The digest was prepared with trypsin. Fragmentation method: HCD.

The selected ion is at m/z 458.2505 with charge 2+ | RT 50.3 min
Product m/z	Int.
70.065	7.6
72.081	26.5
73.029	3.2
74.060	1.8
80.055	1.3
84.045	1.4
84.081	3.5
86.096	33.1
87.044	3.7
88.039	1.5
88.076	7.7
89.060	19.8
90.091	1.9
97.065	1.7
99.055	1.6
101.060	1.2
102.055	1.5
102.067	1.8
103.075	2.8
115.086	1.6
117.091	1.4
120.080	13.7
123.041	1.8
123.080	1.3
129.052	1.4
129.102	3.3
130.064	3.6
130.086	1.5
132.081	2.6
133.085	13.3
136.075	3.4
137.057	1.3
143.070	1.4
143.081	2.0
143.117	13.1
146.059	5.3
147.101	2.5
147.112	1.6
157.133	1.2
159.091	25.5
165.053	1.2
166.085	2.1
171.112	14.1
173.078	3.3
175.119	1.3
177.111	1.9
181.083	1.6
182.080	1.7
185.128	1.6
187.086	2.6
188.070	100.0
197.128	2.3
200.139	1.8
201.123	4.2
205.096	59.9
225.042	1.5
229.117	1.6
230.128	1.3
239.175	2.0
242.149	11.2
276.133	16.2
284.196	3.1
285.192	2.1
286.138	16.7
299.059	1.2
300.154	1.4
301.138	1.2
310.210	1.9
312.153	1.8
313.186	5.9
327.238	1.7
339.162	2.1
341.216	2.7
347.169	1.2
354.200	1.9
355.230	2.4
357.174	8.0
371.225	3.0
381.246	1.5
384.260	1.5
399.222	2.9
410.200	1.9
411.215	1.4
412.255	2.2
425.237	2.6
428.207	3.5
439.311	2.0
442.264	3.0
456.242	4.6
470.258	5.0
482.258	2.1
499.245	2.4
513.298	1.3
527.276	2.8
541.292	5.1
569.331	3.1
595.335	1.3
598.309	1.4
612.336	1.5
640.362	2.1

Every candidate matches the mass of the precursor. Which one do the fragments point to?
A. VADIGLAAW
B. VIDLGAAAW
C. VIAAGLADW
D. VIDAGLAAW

Select A (VADIGLAAW). Totals of matched b and y ions: 9 for A, 5 for B, 4 for C and 7 for D.

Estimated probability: 99%
Peak annotations: 72.081 (Imm-V); 86.096 (Imm-L/I); 88.039 (Imm-D); 143.117 (a2); 159.091 (Imm-W); 171.112 (b2); 187.086 (y1-H2O); 205.096 (y1); 242.149 (GLA internal); 276.133 (y2); 284.196 (IGL internal); 286.138 (b3); 300.154 (ADI internal); 313.186 (GLAA internal); 347.169 (y3); 355.230 (IGLA internal); 357.174 (ADIG internal); 371.225 (a4); 399.222 (b4); 456.242 (b5); 569.331 (b6); 640.362 (b7)